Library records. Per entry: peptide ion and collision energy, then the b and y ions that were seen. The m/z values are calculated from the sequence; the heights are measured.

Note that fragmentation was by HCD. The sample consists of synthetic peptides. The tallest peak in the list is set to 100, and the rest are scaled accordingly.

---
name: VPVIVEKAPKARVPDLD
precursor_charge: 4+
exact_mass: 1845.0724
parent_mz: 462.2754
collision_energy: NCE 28
peak_list:
  583.009: 100.0  # y16^3
  533.991: 35.3  # b15^3
  775.949: 31.4  # y14^2
  134.045: 31.2  # y1
  197.128: 22.7  # b2
  719.407: 14.1  # y13^2
  571.686: 11.9  # b16^3
  825.483: 7.1  # y15^2
  550.658: 6.7  # y15^3
  505.785: 5.6  # y9^2
  247.129: 4.7  # y2
  605.351: 4.0  # y11^2
  541.304: 3.8  # y10^2
  669.872: 3.4  # y12^2
  409.281: 3.4  # b4
  1010.563: 3.0  # y9
  517.635: 2.5  # y14^3
  800.483: 2.5  # b15^2
  296.197: 2.2  # b3
  459.209: 1.5  # y4
  785.415: 1.3  # y7
  637.392: 0.9  # b6
  479.940: 0.9  # y13^3
  430.275: 0.9  # b12^3
  1081.600: 0.8  # y10
  644.909: 0.7  # b12^2
  836.524: 0.6  # b8
  508.349: 0.5  # b5
  558.277: 0.4  # y5
  457.259: 0.4  # y8^2
  463.298: 0.4  # b13^3

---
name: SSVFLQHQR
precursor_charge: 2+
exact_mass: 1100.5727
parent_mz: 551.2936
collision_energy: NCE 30
peak_list:
  828.448: 100.0  # y6
  681.379: 70.2  # y5
  568.295: 67.1  # y4
  414.727: 48.7  # y6^2
  440.236: 38.5  # y3
  464.262: 37.5  # y7^2
  927.516: 22.5  # y7
  274.140: 22.3  # b3
  303.178: 19.4  # y2
  175.071: 16.0  # b2
  175.119: 13.7  # y1
  421.208: 13.1  # b4
  507.778: 11.9  # y8^2
  341.193: 11.1  # y5^2
  534.292: 3.5  # b5
  799.410: 1.7  # b7
  284.651: 1.0  # y4^2

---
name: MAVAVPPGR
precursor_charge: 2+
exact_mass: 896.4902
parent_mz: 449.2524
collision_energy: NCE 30
peak_list:
  426.246: 100.0  # y4
  596.352: 55.3  # y6
  203.085: 44.6  # b2
  525.314: 29.9  # y5
  302.153: 29.4  # b3
  695.420: 27.6  # y7
  373.190: 21.4  # b4
  766.457: 11.2  # y8
  175.119: 10.4  # y1
  213.627: 8.1  # y4^2
  329.193: 5.1  # y3
  263.161: 1.2  # y5^2
  472.259: 1.2  # b5

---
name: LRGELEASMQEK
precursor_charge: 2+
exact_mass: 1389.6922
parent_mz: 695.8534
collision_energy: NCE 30
peak_list:
  1115.551: 100.0  # b10
  987.493: 93.6  # b9
  1244.594: 76.7  # b11
  856.452: 70.2  # b8
  147.113: 65.4  # y1
  698.383: 54.8  # b6
  276.155: 54.7  # y2
  769.420: 46.7  # b7
  693.324: 34.5  # y6
  404.214: 25.9  # y3
  1121.514: 22.8  # y10
  456.257: 19.2  # b4
  270.192: 17.3  # b2
  622.286: 16.0  # y5
  428.730: 14.9  # b8^2
  569.341: 14.7  # b5
  558.279: 14.7  # b10^2
  622.801: 14.6  # b11^2
  535.254: 13.7  # y4
  822.366: 7.7  # y7
  935.450: 6.8  # y8
  494.250: 6.4  # b9^2
  385.214: 5.4  # b7^2
  639.311: 4.6  # y11^2

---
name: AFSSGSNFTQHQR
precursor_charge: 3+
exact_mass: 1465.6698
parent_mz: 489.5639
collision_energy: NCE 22
peak_list:
  624.789: 100.0  # y11^2
  581.273: 14.7  # y10^2
  219.113: 11.5  # b2
  537.757: 9.2  # y9^2
  698.324: 3.5  # y12^2
  509.247: 1.9  # y8^2
  669.343: 1.8  # y5
  306.145: 1.7  # b3
  440.236: 1.3  # y3
  568.295: 1.2  # y4
  303.178: 1.0  # y2
  465.731: 0.9  # y7^2
  816.411: 0.7  # y6
  175.119: 0.6  # y1
  930.454: 0.4  # y7
  408.709: 0.1  # y6^2
  450.198: 0.1  # b5
  393.177: 0.1  # b4

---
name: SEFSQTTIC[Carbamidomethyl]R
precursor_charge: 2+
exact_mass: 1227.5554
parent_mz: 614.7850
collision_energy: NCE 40
peak_list:
  217.082: 100.0  # b2
  175.119: 95.0  # y1
  650.329: 78.1  # y5
  865.420: 69.6  # y7
  549.281: 42.9  # y4
  335.150: 37.0  # y2
  778.388: 34.1  # y6
  1012.488: 32.5  # y8
  448.234: 20.8  # y3
  364.150: 12.0  # b3
  680.289: 5.3  # b6

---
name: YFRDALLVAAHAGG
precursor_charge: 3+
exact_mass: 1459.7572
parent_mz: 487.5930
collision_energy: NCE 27
peak_list:
  766.388: 100.0  # b6
  483.231: 87.4  # y6
  582.299: 70.0  # y7
  879.472: 62.0  # b7
  412.194: 25.8  # y5
  653.304: 22.8  # b5
  341.157: 22.3  # y4
  695.383: 16.0  # y8
  291.653: 13.5  # y7^2
  383.698: 6.0  # b6^2
  440.240: 4.7  # b7^2
  348.195: 4.0  # y8^2
  649.354: 3.3  # y13^2
  242.119: 3.2  # y6^2
  978.541: 3.0  # b8
  575.820: 2.9  # y12^2
  327.156: 2.4  # b5^2
  467.240: 2.3  # b3
  489.774: 1.4  # b8^2
  133.061: 1.4  # y2
  1120.615: 1.2  # b10
  525.293: 0.7  # b9^2
  204.098: 0.7  # y3

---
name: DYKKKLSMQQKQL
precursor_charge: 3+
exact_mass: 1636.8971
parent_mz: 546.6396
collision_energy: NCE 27
peak_list:
  689.879: 100.0  # b11^2
  680.411: 42.7  # y11^2
  535.287: 37.5  # b4
  616.363: 35.3  # y10^2
  625.832: 32.6  # b10^2
  753.909: 29.1  # b12^2
  132.102: 24.8  # y1
  497.773: 20.2  # b8^2
  260.160: 18.0  # y2
  561.802: 17.1  # b9^2
  552.316: 9.1  # y9^2
  516.314: 8.6  # y4
  279.098: 8.6  # b2
  388.255: 7.8  # y3
  388.737: 6.4  # b6^2
  488.268: 5.2  # y8^2
  862.445: 5.2  # y7
  432.253: 5.1  # b7^2
  663.382: 5.0  # b5
  644.373: 4.8  # y5
  776.466: 4.1  # b6
  775.413: 4.1  # y6
  332.195: 2.7  # b5^2
  1250.656: 2.4  # b10

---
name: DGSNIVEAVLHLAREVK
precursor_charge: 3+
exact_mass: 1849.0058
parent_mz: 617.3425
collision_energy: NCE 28
peak_list:
  682.406: 100.0  # y12^2
  632.872: 33.4  # y11^2
  738.948: 25.0  # y13^2
  795.970: 20.6  # y14^2
  839.486: 9.2  # y15^2
  568.351: 8.6  # y10^2
  487.215: 8.3  # b5
  374.131: 7.2  # b4
  173.056: 6.5  # b2
  260.088: 5.1  # b3
  246.181: 3.0  # y2
  852.505: 2.9  # y7
  532.832: 2.3  # y9^2
  715.446: 1.9  # y6
  965.589: 1.7  # y8
  483.298: 1.7  # y8^2
  602.362: 1.7  # y5
  531.325: 1.3  # y4
  426.756: 1.2  # y7^2
  147.113: 1.1  # y1
  867.997: 1.0  # y16^2
  586.283: 0.7  # b6
  802.923: 0.7  # b15^2
  1135.695: 0.5  # y10
  1264.737: 0.4  # y11
  1064.657: 0.2  # y9
  375.224: 0.2  # y3
  715.326: 0.1  # b7
  786.363: 0.1  # b8
  358.227: 0.1  # y6^2

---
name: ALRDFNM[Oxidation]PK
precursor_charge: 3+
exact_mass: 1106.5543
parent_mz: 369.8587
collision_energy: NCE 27
peak_list:
  518.766: 100.0  # y8^2
  462.224: 62.0  # y7^2
  244.166: 57.2  # y2
  456.257: 26.9  # b4
  391.201: 24.4  # y3
  505.244: 23.9  # y4
  717.368: 15.1  # b6
  603.325: 12.4  # b5
  147.113: 10.5  # y1
  228.632: 8.0  # b4^2
  185.128: 5.6  # b2
  341.230: 4.1  # b3
  652.312: 3.5  # y5
  359.188: 2.9  # b6^2
  171.118: 2.7  # b3^2
  767.339: 2.5  # y6
  432.705: 1.8  # b7^2
  864.403: 0.7  # b7
  326.660: 0.7  # y5^2
  302.166: 0.7  # b5^2

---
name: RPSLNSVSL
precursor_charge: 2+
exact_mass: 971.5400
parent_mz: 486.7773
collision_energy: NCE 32
peak_list:
  219.134: 100.0  # y2
  655.352: 95.1  # b6
  754.421: 78.0  # b7
  132.102: 41.8  # y1
  841.453: 29.9  # b8
  568.320: 23.5  # b5
  328.180: 14.9  # b6^2
  421.230: 11.8  # b8^2
  454.277: 8.6  # b4
  254.161: 3.8  # b2
  284.664: 2.8  # b5^2
  341.193: 1.8  # b3
  377.714: 1.5  # b7^2

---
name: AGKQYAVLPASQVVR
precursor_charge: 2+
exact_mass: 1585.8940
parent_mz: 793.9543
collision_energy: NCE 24
peak_list:
  756.436: 100.0  # y7
  831.472: 52.6  # b8
  869.520: 48.9  # y8
  718.388: 33.2  # b7
  1039.626: 29.6  # y10
  968.589: 28.9  # y9
  385.219: 25.9  # b4
  1202.689: 23.3  # y11
  619.320: 22.4  # b6
  548.283: 20.7  # b5
  257.161: 13.6  # b3
  729.925: 12.6  # y13^2
  1330.748: 12.5  # y12
  175.119: 4.4  # y1
  274.187: 3.2  # y2
  758.436: 2.6  # y14^2
  665.878: 2.6  # y12^2
  588.346: 2.2  # y5
  659.383: 1.9  # y6
  373.256: 1.7  # y3
  657.364: 1.6  # b13^2
  1412.790: 1.6  # b14
  1313.721: 1.6  # b13
  928.525: 1.2  # b9
  501.314: 1.1  # y4
  999.562: 1.0  # b10
  1214.653: 0.5  # b12
  129.066: 0.4  # b2

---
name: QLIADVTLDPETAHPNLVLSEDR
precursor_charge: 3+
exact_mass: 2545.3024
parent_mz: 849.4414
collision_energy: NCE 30
peak_list:
  789.400: 100.0  # y14^2
  1042.553: 74.7  # y9
  242.150: 35.6  # b2
  953.979: 30.7  # y17^2
  355.234: 18.1  # b3
  846.913: 16.7  # y15^2
  175.119: 16.7  # y1
  1179.612: 15.6  # y10
  1096.545: 15.1  # y20^2
  903.455: 14.5  # y16^2
  1153.087: 13.8  # y21^2
  1003.513: 13.1  # y18^2
  1061.027: 12.6  # y19^2
  1577.792: 11.8  # y14
  619.305: 10.4  # y5
  290.146: 7.8  # y2
  590.309: 7.5  # y10^2
  718.373: 7.2  # y6
  1250.649: 7.2  # y11
  945.500: 6.2  # y8
  506.221: 5.6  # y4
  1351.696: 3.1  # y12
  676.352: 3.1  # y12^2
  426.271: 2.0  # b4